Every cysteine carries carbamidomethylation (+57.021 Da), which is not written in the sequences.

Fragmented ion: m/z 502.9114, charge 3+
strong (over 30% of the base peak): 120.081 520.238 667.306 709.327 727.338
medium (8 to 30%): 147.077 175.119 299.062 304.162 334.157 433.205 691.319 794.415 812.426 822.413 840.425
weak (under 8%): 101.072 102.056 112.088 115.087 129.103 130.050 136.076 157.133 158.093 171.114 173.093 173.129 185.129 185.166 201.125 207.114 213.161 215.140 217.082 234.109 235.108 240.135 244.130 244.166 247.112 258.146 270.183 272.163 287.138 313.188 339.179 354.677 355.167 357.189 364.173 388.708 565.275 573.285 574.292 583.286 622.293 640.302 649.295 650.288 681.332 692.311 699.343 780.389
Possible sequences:
1. EARPEGSIFSEER (very high)
Modified residues: none
Monoisotopic mass: 1505.7110 Da
Mass error: +0.9 ppm
Cleavages seen: 9 of 12
Marked peaks: 102.056 a1 | 112.088 R-17 immonium | 120.081 F immonium | 158.093 y1-17 | 173.093 a2 | 173.129 internal-SI-28 | 175.119 y1 | 201.125 internal-SI | 207.114 internal-FS-28 | 217.082 internal-SE | 235.108 internal-FS | 240.135 internal-GSI-18 | 258.146 internal-GSI | 287.138 y2-17 | 304.162 y2 | 334.157 y5^2+ | 339.179 b3-18 | 355.167 b7-18^2+ | 357.189 b3 | 364.173 b7^2+ | 433.205 y3 | 520.238 y4 | 565.275 b5-18 | 583.286 b5 | 622.293 b6-18 | 640.302 b6 | 649.295 y5-18 | 667.306 y5 | 699.343 a7 | 709.327 b7-18 | 727.338 b7 | 780.389 y6 | 812.426 a8 | 822.413 b8-18 | 840.425 b8

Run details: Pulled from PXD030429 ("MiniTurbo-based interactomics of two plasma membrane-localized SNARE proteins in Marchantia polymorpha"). Organism(s): Marchantia polymorpha. Proteins were subjected to digestion with trypsin. The peptide ions were fragmented by HCD; the mass spectrometer was Q Exactive.